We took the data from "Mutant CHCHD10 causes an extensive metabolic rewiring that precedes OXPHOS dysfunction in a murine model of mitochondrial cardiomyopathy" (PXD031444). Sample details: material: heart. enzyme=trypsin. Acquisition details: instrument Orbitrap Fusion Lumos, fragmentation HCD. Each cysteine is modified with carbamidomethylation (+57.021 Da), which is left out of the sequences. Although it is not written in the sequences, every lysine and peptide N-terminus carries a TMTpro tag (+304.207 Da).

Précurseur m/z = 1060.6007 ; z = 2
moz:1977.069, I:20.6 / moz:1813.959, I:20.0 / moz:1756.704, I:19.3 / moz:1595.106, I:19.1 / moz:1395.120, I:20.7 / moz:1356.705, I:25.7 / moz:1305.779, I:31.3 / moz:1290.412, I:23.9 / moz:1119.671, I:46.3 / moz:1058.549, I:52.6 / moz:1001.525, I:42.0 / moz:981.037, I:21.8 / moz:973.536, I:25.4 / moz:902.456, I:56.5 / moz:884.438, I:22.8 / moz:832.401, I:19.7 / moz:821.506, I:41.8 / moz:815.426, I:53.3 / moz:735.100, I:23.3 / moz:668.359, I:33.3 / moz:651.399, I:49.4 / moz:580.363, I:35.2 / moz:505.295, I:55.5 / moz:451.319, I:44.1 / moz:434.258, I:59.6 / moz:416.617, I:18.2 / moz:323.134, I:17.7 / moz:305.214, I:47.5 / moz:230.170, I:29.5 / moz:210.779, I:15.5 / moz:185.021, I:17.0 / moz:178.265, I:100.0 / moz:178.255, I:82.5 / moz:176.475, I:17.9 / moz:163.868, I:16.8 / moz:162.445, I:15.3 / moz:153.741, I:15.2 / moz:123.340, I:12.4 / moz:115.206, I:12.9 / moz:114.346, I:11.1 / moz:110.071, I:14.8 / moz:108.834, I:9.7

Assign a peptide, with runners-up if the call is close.
1) EAYFSVGLQGIAEK, 0.99

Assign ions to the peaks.
451.32 [y1]; 580.36 [y2]; 651.40 [y3]; 821.51 [y5]; 1119.67 [y8]; 1305.78 [y10]; 434.26 [b1]; 505.30 [b2]; 668.36 [b3]; 815.43 [b4]; 902.46 [b5]; 1001.53 [b6]; 1058.55 [b7]; 1356.71 [b10]; 884.44 [b5-18]; 973.54 [a6]; 305.21 [whole tag]

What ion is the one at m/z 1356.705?
Peak at m/z 1356.705, assigned b10: the first 10 residues (EAYFSVGLQG), charge 1+.